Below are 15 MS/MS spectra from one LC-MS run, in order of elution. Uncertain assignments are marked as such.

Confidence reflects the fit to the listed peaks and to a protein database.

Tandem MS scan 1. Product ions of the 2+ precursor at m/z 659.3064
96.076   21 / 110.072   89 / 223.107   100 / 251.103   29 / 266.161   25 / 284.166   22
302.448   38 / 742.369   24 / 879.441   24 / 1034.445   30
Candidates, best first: {"SYTSHTN(deam)EIHK": "probable, 85%"}
PTMs: deamidation on N7; Formula: C56H84N16O21; Bond coverage: 4 of 10; From protein: Complement component C7 (C7, P10643); Measured neutral mass: 1316.598 Da
Explained peaks:
223.107	a2+
110.072	immonium H
1034.445	b9+
251.103	b2+
266.161	y2-H2O+
742.369	y6+
879.441	y7+

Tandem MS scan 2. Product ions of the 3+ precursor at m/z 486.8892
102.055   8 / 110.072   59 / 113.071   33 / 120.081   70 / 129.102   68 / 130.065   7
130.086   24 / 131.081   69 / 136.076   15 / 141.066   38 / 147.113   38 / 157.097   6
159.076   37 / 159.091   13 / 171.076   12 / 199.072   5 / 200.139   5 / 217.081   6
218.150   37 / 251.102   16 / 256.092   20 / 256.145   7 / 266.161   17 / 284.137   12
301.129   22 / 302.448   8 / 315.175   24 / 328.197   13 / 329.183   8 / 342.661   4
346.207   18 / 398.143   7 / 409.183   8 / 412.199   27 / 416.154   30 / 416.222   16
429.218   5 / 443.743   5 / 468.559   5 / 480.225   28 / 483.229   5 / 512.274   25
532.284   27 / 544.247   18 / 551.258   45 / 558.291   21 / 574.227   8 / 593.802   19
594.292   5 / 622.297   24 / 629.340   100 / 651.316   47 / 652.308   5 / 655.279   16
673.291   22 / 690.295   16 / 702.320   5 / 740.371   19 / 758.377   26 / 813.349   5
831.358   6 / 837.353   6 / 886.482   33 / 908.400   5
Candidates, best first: {"TKN(deam)SEEFAAAM(ox)SR": "likely, 65%"}
Measured neutral mass: 1457.646 Da
Explained peaks:
120.081	immonium F
551.258	y5+
480.225	y4+
622.297	y6+
690.295	b6+
416.222	y4-CH4SO+
102.055	immonium E
409.183	y3+
837.353	b7+
908.400	b8+

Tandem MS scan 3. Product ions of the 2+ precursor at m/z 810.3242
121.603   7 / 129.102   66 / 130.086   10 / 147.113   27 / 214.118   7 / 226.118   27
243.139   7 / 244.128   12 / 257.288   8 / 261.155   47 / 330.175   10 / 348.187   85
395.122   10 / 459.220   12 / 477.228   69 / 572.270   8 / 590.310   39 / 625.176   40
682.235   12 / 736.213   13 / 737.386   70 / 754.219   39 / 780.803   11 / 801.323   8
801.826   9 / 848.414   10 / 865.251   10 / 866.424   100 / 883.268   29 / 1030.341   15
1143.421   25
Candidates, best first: {"VNKDDEEFIESNK + an iron(III) ion in place of three protons (+52.911 Da) (site open)": "probable, 90%"}
From protein: Ceruloplasmin (CP, P00450); Measured neutral mass: 1618.634 Da
Explained peaks:
866.424	y7+
348.187	y3+
737.386	y6+
477.228	y4+
129.102	y1-H2O+
261.155	y2+
625.176	b5+
754.219	b6+
590.310	y5+
883.268	b7+
147.113	y1+
1143.421	b9+
1030.341	b8+
736.213	b6-H2O+
459.220	y4-H2O+
244.128	y2-NH3+
848.414	y7-H2O+
130.086	y1-NH3+
330.175	y3-H2O+
865.251	b7-H2O+
801.826	prec-H2O++ isotope
801.323	prec-H2O++
214.118	b2+

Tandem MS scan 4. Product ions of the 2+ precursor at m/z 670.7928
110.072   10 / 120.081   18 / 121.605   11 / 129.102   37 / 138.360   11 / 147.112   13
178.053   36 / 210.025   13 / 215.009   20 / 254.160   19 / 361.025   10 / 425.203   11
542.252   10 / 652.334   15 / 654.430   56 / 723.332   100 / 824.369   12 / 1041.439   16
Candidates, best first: {"ADIGC(cam)TPGSGKDY": "probable, 90%"}
PTMs: carbamidomethylation on C5; Formula: C55H85N15O22S; Bond coverage: 4 of 12; From protein: Complement C3 (C3, P01024); Measured neutral mass: 1339.571 Da
Explained peaks:
723.332	y7+
1041.439	y10+
824.369	y8+
425.203	y3+

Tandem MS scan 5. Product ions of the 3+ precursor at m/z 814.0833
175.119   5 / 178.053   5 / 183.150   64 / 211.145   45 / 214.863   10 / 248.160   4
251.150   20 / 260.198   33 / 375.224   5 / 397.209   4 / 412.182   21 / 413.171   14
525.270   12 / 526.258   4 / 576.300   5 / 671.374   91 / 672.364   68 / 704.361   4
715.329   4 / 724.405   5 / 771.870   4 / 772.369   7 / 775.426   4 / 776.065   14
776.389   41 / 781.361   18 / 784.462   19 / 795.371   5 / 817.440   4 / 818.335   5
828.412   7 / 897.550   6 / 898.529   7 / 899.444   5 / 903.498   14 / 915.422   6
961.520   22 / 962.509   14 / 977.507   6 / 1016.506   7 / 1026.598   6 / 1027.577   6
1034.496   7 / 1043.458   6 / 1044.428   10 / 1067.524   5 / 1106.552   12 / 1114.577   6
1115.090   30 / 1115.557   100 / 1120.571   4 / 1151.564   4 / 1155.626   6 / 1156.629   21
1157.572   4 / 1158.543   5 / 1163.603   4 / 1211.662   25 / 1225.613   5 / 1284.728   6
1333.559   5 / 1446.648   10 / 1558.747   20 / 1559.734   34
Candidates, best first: {"LPPTTTC(cam)QQ(deam)QKEELLPAQ(deam)DIK": "unlikely, 25%", "LPPTTTC(cam)QQQ(deam)KEELLPAQ(deam)DIK": "unlikely, 20%", "LPPTTTC(cam)QQ(deam)Q(deam)KEELLPAQDIK": "unlikely, 20%", "LPPTTTC(cam)Q(deam)QQKEELLPAQ(deam)DIK": "unlikely, 10%"}
The site of the modification is ambiguous.
Measured neutral mass: 2439.228 Da
Explained peaks (top candidate):
1115.557	y19++
672.364	y6+
183.150	a2+
211.145	b2+
776.389	y20+++
260.198	y2+
1156.629	y10+
413.171	internal-PAQ(deam)D
1106.552	y19-H2O++
772.369	b13++ isotope
1016.506	y17++
898.529	y8+
828.412	b14++
1284.728	y11+
1027.577	y9+
375.224	y3+
899.444	b8+
526.258	internal-PAQ(deam)DI
771.870	b13++
397.209	internal-PPTT

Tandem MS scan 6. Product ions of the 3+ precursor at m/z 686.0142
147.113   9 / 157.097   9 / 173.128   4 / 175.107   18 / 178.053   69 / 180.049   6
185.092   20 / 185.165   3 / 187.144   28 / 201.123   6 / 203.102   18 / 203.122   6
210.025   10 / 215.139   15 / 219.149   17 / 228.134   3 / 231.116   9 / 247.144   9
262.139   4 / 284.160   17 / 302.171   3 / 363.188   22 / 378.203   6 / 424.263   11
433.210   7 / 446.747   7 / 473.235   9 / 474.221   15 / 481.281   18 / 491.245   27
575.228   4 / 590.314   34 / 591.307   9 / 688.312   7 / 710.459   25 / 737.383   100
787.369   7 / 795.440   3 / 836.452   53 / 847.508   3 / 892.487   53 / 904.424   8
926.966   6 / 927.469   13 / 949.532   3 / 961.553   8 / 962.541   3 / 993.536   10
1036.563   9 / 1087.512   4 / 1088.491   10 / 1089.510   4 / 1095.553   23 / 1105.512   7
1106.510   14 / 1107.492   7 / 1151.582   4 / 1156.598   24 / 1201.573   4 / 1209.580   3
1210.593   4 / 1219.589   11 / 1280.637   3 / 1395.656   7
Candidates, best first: {"TTVMVKN(deam)EDSLVFVQTDK picked at isotope +1": "probable, 90%"}
PTMs: deamidation on N7; Formula: C89H147N21O32S; Bond coverage: 15 of 17; From protein: Alpha-2-macroglobulin (A2M, P01023); Measured neutral mass: 2055.021 Da (M+1 peak)
Explained peaks:
737.383	y6+
836.452	y7+
590.314	y5+
491.245	y4+
363.188	y3+
185.092	b2-H2O+
203.102	b2+
175.107	a2+
284.160	b3-H2O+
219.149	internal-VF-CO
474.221	y4-NH3+
1106.510	b10+
927.469	y16++ isotope
1219.589	b11+
1088.491	b10-H2O+
247.144	internal-VF
1036.563	y9+
147.113	y1+
473.235	y4-H2O+
231.116	internal-VM
433.210	b4+
1395.656	y12+
926.966	y16++
203.122	internal-VM-CO
201.123	internal-TV
262.139	y2+
1151.582	y10+
1201.573	b11-H2O+
173.128	internal-TV-CO
302.171	b3+
228.134	internal-VQ
1280.637	y11+
949.532	y8+

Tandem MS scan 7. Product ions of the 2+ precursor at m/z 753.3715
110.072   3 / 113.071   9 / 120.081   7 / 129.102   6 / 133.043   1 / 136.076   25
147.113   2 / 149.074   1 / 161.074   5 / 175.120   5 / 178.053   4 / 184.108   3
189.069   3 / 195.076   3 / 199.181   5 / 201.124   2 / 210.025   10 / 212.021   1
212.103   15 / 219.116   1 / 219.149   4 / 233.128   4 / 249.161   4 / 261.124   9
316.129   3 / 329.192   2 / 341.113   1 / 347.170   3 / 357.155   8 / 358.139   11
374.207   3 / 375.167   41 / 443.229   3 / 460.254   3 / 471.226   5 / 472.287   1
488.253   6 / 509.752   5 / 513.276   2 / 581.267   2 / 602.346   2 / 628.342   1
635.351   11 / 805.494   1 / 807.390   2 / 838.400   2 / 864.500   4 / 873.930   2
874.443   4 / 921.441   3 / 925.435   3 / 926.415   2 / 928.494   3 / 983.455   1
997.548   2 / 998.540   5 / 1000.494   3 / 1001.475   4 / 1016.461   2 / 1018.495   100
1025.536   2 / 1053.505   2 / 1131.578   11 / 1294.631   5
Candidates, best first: {"NPYIPNGDYSPLR": "confident, 99%"}
PTMs: none; Formula: C68H100N18O21; Bond coverage: 7 of 12; From protein: Complement factor H (CFH, P08603); Measured neutral mass: 1504.728 Da
Explained peaks:
1018.495	y9+
375.167	b3+
136.076	immonium Y
212.103	b2+
635.351	y5+
358.139	b3-NH3+
1131.578	y10+
261.124	internal-PY
357.155	b3-H2O+
488.253	b4+
471.226	b4-NH3+
175.120	y1+
509.752	y9++
1294.631	y11+
1001.475	y9-NH3+
233.128	internal-PY-CO
347.170	a3+
195.076	b2-NH3+
921.441	y8+
460.254	a4+
184.108	a2+
374.207	internal-PYI
472.287	y4+

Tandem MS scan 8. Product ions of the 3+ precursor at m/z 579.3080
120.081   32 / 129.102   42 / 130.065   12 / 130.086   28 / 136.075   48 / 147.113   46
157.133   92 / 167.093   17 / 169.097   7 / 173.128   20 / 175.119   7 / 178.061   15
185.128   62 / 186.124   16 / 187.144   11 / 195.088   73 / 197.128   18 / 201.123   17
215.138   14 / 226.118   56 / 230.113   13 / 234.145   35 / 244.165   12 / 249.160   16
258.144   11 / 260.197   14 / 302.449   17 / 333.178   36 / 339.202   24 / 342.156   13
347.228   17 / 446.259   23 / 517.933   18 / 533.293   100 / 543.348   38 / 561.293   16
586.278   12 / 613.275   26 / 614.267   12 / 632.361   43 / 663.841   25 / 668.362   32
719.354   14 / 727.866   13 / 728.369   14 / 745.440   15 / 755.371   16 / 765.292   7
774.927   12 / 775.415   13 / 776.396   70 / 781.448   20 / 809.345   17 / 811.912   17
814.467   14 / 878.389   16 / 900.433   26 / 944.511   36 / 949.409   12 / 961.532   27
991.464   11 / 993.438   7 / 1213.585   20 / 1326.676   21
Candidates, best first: {"IAPQLSTEELVSLGEK + a sodium ion in place of a proton (+21.982 Da) (site open)": "probable, 90%"}
From protein: Afamin (AFM, P43652); Measured neutral mass: 1734.902 Da
Explained peaks:
533.293	y5+
157.133	a2+
776.396	y14++
185.128	b2+
226.118	internal-PQ
147.113	y1+
632.361	y6+
129.102	y1-H2O+
333.178	y3+
130.086	y1-NH3+
663.841	y12++
339.202	internal-PQL
446.259	y4+
1326.676	y12+
1213.585	y11+
173.128	internal-LS-CO
517.933	y14+++
167.093	y3++
811.912	y15++
201.123	internal-LS
745.440	y7+
719.354	y13-NH3++
728.369	y13++ isotope
727.866	y13++
991.464	b9+
258.144	y2-H2O+
169.097	internal-AP

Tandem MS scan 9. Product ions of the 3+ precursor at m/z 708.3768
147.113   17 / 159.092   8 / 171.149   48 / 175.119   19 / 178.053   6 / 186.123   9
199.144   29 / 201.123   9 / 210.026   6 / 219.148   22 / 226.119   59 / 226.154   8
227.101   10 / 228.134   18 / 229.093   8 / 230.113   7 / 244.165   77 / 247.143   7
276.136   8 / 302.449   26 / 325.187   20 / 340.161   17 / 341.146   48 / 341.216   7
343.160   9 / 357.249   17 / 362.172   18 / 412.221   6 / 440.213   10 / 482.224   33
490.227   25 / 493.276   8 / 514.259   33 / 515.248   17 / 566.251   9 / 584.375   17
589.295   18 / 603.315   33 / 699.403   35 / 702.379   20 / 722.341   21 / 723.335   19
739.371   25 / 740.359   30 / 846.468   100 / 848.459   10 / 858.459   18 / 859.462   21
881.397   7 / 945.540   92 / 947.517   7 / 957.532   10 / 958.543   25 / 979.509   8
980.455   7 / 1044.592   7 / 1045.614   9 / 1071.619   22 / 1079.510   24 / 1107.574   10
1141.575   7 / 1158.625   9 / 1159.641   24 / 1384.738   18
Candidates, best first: {"VVNNSPQPQN(deam)VVFDVQIPK": "likely, 80%", "VVNNSPQPQ(deam)NVVFDVQIPK": "unlikely, 10%"}
The site of the modification is ambiguous.
From protein: Inter-alpha-trypsin inhibitor heavy chain H2 (ITIH2, P19823); Measured neutral mass: 2122.109 Da
Explained peaks (top candidate):
846.468	y7+
945.540	y8+
244.165	y2+
226.119	internal-PQ
341.146	internal-PQN(deam)
171.149	a2+
699.403	y6+
514.259	b5+
199.144	b2+
739.371	b7+
490.227	internal-FDVQ
1159.641	y10+
1079.510	b10+
219.148	internal-VF-CO
722.341	b7-NH3+
1384.738	y12+
228.134	internal-VQ
362.172	internal-VFD
357.249	y3+
584.375	y5+
147.113	y1+
440.213	internal-PQN(deam)V
343.160	internal-QN(deam)V
566.251	internal-PQPQN(deam)
229.093	internal-NN
226.154	y2-H2O+
341.216	internal-VQI
247.143	internal-VF

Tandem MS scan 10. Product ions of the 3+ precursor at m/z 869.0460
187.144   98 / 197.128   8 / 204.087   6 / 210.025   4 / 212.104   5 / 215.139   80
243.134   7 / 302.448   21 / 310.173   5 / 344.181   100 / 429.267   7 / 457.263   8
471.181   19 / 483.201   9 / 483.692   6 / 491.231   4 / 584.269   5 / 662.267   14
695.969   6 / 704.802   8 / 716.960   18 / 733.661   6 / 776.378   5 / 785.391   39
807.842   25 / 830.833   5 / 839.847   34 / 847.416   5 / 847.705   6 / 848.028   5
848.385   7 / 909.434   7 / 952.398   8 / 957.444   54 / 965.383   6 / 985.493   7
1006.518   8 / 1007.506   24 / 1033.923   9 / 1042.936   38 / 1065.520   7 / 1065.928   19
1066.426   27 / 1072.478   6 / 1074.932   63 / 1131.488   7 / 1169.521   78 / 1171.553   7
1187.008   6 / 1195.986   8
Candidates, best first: {"TLEIPGNSDPNM(ox)IPDGDFNSYVR and a calcium ion in place of two protons (+37.947 Da), position not fixed by the fragments": "unlikely, 35%"}
Measured neutral mass: 2604.116 Da
Explained peaks:
344.181	b3+
187.144	a2+
215.139	b2+
1169.521	y10+
1074.932	y19++
957.444	y8+
785.391	y6+
1042.936	y19-CH4SO++
1066.426	y19-NH3++
1065.928	y19-H2O++
197.128	b2-H2O+
1195.986	y21++
457.263	b4+
243.134	internal-LE
1131.488	y20++
429.267	a4+
1072.478	y9+
1187.008	y21-H2O++
965.383	b9+
847.705	prec-CH4SO+++
212.104	internal-PN

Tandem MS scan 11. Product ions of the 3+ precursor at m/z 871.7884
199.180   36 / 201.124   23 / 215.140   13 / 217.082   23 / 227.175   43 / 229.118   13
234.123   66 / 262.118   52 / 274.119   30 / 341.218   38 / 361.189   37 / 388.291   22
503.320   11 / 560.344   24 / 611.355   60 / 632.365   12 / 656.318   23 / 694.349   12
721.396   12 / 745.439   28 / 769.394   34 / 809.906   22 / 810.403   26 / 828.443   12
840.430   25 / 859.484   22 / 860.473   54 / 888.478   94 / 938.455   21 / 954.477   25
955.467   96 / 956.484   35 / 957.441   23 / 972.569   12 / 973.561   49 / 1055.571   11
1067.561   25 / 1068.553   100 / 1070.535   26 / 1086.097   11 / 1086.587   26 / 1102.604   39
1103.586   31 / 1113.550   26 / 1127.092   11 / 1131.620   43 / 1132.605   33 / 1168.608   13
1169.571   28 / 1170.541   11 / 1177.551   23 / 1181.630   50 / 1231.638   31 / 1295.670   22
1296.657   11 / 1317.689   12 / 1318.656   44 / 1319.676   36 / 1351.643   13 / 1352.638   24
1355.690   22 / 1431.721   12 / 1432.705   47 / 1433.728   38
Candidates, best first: {"NFVASHIAN(deam)ILNSEELDIQ(deam)DLKK": "probable, 95%"}
PTMs: deamidation on N9 and deamidation on Q19; Formula: C115H185N29O40; Bond coverage: 17 of 22; From protein: Apolipoprotein B-100 (APOB, P04114); Measured neutral mass: 2612.343 Da
Explained peaks:
1068.553	b10+
955.467	b9+
234.123	a2+
860.473	y7+
262.118	b2+
1181.630	b11+
973.561	y8+
1432.705	y12+
1318.656	y11+
227.175	internal-IL
1102.604	y9+
341.218	internal-ILN
361.189	b3+
199.180	internal-IL-CO
769.394	b7+
1231.638	y10+
745.439	y6+
1113.550	b20++
840.430	b8+
201.124	internal-N(deam)I-CO
217.082	internal-SE
656.318	b6+
1295.670	b12+
388.291	y3+
938.455	b9-NH3+
229.118	internal-N(deam)I
632.365	y5+
1127.092	y20++
503.320	y4+

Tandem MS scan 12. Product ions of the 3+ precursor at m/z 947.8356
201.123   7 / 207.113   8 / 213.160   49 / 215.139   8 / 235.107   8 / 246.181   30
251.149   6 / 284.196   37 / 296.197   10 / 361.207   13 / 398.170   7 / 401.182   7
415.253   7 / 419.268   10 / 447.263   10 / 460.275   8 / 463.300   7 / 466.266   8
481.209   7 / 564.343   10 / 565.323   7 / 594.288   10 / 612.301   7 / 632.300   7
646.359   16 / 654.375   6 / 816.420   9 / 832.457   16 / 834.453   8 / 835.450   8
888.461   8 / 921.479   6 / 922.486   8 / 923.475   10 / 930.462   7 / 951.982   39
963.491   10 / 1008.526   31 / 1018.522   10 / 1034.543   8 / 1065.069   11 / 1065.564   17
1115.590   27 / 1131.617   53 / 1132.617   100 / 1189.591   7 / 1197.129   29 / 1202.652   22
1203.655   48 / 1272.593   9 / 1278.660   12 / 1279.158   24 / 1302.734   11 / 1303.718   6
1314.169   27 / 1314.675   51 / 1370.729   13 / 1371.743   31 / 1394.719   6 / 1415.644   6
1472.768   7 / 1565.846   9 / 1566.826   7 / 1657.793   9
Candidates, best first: {"LVAYYTLIGASGQ(deam)REVVADSVWVDVK picked at isotope +2": "probable, 90%"}
PTMs: deamidation on Q13; Formula: C130H203N31O40; Bond coverage: 14 of 25; From protein: Complement C3 (C3, P01024); Measured neutral mass: 2840.485 Da (M+2 peak)
Explained peaks:
1314.675	y24++ isotope
213.160	b2+
951.982	y18++
284.196	b3+
1008.526	y19++
246.181	y2+
1197.129	y22++
1314.169	y24++
1115.590	y21++
1279.158	y23++ isotope
1065.564	y20++ isotope
832.457	y7+
646.359	y5+
361.207	y3+
1278.660	y23++
1065.069	y20++
1018.522	y9+
419.268	a4+
923.475	y17++
447.263	b4+
460.275	y4+
398.170	internal-AYY
401.182	internal-WVD
930.462	y8-NH3+

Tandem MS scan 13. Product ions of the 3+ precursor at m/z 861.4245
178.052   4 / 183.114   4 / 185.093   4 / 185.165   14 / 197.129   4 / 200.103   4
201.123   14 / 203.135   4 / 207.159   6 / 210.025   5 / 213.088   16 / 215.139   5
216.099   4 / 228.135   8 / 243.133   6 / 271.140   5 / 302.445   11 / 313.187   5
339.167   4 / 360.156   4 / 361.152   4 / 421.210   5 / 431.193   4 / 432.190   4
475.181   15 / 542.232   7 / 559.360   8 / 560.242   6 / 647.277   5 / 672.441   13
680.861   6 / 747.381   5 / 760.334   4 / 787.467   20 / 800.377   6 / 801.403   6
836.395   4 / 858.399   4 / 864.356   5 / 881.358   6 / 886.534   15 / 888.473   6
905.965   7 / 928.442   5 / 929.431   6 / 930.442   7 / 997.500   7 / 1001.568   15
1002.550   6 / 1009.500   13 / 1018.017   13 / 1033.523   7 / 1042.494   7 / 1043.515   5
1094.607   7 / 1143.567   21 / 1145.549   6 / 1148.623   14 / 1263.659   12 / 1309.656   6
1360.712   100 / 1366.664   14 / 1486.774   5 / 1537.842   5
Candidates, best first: {"Q(deam)SM(ox)TLSSEVQ(deam)IPDFDVDLGTILR": "possible, 45%", "Q(deam)SM(ox)TLSSEVQIPDFDVDLGTILR picked at isotope +1": "possible, 40%"}
The extra dalton could be deamidation or an isotope peak.
From protein: Apolipoprotein B-100 (APOB, P04114); Measured neutral mass: 2581.252 Da
Explained peaks (top candidate):
1360.712	y12+
787.467	y7+
475.181	internal-PDFD
886.534	y8+
1001.568	y9+
1148.623	y10+
672.441	y6+
1263.659	y11+
559.360	y5+
560.242	b5-H2O+
881.358	b8+
680.861	y12++
647.277	b6-H2O+
360.156	internal-PDF

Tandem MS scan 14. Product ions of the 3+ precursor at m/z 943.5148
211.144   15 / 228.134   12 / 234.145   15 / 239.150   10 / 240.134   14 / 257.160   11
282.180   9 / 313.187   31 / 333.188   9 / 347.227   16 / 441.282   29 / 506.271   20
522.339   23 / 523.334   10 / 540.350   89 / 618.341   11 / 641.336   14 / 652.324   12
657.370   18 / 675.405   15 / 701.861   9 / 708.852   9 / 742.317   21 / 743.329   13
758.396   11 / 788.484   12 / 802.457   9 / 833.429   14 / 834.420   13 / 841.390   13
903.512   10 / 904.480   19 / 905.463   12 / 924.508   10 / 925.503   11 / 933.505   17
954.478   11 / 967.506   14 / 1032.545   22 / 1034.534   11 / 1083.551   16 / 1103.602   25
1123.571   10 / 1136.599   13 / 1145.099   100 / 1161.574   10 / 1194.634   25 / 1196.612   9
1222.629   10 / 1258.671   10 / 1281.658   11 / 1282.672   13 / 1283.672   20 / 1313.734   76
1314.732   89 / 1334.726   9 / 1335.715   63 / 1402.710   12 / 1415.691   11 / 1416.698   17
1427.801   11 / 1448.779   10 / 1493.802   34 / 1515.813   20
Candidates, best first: {"LAQKVPTADLEDVLPLAEDITNILSK plus a sodium ion in place of a proton (+21.982 Da), site not determined": "probable, 90%"}
From protein: Vitamin D-binding protein (GC, P02774); Measured neutral mass: 2827.523 Da
Explained peaks:
1145.099	y21++
1314.732	y12+ isotope
540.350	b5+
1313.734	y12+
313.187	b3+
441.282	b4+
1103.602	y10+
1194.634	y22++
522.339	b5-H2O+
1032.545	y9+
1515.813	b14+
657.370	y12++
347.227	y3+
675.405	y6+
234.145	y2+
211.144	internal-LP
1136.599	y21-NH3++
1402.710	b13+
652.324	b12++
788.484	y7+
228.134	internal-NI
758.396	b14++
257.160	internal-QK
523.334	b5-NH3+
1258.671	y23++
903.512	y8+
924.508	b9+
282.180	internal-PLA
701.861	b13++

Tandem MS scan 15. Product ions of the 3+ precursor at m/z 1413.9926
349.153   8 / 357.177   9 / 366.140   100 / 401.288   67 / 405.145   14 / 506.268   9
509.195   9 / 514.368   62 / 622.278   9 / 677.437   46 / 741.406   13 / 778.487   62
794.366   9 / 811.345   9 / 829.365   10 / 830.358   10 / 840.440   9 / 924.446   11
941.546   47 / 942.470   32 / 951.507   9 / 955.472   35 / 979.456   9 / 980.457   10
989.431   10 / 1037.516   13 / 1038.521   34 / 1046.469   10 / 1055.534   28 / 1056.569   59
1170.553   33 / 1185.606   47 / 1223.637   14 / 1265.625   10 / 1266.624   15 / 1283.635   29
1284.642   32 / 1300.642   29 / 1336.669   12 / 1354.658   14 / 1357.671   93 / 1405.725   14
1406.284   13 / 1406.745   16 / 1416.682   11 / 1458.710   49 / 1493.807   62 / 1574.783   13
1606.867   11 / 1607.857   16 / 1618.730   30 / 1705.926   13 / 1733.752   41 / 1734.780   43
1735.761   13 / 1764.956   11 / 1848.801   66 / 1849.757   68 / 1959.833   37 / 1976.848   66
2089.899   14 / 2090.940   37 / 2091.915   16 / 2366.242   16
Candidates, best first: {"TNPTGTQELLDIANYLM(ox)EQIQDDC(cam)TGDEDYTYLILR picked at isotope +2": "probable, 95%"}
PTMs: oxidation on M17 and carbamidomethylation on C24; Formula: C181H281N45O68S2; Bond coverage: 21 of 35; From protein: Apolipoprotein B-100 (APOB, P04114); Measured neutral mass: 4238.956 Da (M+2 peak)
Explained peaks:
1357.671	y11+
401.288	y3+
1848.801	y15+
1976.848	y16+
778.487	y6+
514.368	y4+
1056.569	y8+
1458.710	y12+
1185.606	y9+
941.546	y7+
677.437	y5+
1733.752	y14+
1959.833	y16-NH3+
1038.521	b10-NH3+
1170.553	b11+
1284.642	b12+ isotope
942.470	b9+
1618.730	y13+
1300.642	y10+
1283.635	b12+
1055.534	b10+
1266.624	b12-NH3+
1354.658	b13+
405.145	internal-M(ox)EQ
2089.899	y17+
1037.516	b10-H2O+
1336.669	b13-H2O+
924.446	b9-H2O+
1265.625	b12-H2O+
829.365	b8+
811.345	b8-H2O+
357.177	internal-IQD

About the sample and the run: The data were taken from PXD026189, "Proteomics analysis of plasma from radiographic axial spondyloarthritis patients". The sample was prepared from Homo sapiens. Sample details: material: depleted plasma; treatment: adalimumab; clinical group: axial spondyloarthritis, non-responder. Digest: trypsin. The data come from Q Exactive HF.